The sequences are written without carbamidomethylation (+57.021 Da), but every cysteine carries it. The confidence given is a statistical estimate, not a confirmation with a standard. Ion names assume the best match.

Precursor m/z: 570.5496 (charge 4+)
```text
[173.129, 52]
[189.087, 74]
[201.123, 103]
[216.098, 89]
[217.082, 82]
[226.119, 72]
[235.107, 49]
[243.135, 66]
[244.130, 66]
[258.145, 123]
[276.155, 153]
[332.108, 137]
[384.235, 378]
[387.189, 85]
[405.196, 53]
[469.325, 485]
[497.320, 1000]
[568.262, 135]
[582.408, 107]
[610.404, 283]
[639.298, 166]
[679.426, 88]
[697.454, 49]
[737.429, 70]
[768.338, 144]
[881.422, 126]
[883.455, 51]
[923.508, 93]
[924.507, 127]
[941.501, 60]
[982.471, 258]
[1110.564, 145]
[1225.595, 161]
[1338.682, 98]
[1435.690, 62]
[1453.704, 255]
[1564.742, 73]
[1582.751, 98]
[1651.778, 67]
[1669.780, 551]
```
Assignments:
mz,ion
276.16,y2
405.20,y3
568.26,y4
639.30,y5
768.34,y6
881.42,y7
982.47,y8
1110.56,y9
1225.60,y10
1338.68,y11
1453.70,y12
1582.75,y13
1669.78,y14
384.24,b3
497.32,b4
610.40,b5
941.50,b8
258.15,y2-H2O
387.19,y3-H2O
1435.69,y12-H2O
1564.74,y13-H2O
1651.78,y14-H2O
679.43,b6-H2O
469.33,a4
582.41,a5
173.13,int LS-CO
189.09,int SE-CO
201.12,int LS
217.08,int SE
235.11,int AY
243.14,int LE
244.13,int DK
332.11,int SED
Plausible peptides:
1) RINLLSEDLDKTLEAYEEK, probability 99%
Theoretical neutral mass: 2278.1693 Da
Bond coverage: 15 of 18
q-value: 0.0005
Species: Nematostella vectensis
Measured neutral mass: 2278.169 Da

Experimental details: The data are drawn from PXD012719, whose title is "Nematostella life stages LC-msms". The material is from Nematostella vectensis. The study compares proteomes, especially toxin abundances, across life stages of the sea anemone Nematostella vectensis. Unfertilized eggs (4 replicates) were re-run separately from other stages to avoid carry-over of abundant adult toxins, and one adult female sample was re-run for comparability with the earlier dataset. Protein digestion was performed with trypsin. Which instrument? Q Exactive. Peaks come from MaxQuant's processed lists, in which most multiply charged fragments are given as 1+.